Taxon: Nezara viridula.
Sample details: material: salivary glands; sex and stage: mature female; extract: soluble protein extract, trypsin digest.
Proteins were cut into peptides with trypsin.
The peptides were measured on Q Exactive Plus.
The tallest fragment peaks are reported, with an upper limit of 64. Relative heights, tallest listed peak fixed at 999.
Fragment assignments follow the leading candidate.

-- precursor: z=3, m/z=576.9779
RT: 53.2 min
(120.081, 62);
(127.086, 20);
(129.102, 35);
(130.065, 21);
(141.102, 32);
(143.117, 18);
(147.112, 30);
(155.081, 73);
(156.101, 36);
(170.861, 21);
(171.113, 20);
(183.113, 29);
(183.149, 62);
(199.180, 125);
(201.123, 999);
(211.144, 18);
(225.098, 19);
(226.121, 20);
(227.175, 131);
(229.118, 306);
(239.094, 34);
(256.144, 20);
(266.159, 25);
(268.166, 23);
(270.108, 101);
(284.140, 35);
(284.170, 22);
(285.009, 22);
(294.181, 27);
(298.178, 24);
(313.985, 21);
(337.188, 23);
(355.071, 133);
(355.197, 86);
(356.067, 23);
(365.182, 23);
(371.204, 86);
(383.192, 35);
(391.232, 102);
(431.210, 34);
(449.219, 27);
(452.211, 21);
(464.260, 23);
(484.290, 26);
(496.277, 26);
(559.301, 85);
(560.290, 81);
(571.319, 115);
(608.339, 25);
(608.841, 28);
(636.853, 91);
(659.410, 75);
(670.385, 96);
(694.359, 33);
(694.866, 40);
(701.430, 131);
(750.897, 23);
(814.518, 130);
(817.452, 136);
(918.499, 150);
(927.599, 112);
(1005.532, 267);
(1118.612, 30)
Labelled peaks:
- a2, 201.123
- b2, 229.118
- y9, 1005.532
- y8, 918.499
- y7, 817.452
- internal-II, 227.175
- internal-II-CO, 199.180
- y5, 571.319
- internal-DGP, 270.108
- y6, 670.385
- y12^2, 636.853
- internal-GPLS, 355.197
- y3, 371.204
- internal-GP, 155.081
- imm(F), 120.081
- internal-PL-CO, 183.149
- y13^2 M+1, 694.866
- internal-IDGP, 383.192
- y1-H2O, 129.102
- y13^2, 694.359
- y10, 1118.612
- y1, 147.112
- y11^2 M+1, 608.841
- y4, 484.290
- y11^2, 608.339
- y2-H2O, 266.159
- internal-PLS, 298.178
- y14^2, 750.897
- internal-GPL, 268.166
- y2, 284.170
- internal-GP-CO, 127.086
- internal-SH, 225.098
- internal-PL, 211.144
Suggested sequence: DIIDGPLSTFVSLSHK
Estimated confidence: 99%
Modified residues: none; Elemental formula: C78H125N19O25; Calculated mass: 1727.9094 Da; Error: +1.4 ppm; Explained intensity: 70%; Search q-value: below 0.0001; Taxon: Nezara viridula; Neutral mass: 1727.912 Da; Order not fixed by the main ion series: D1-I2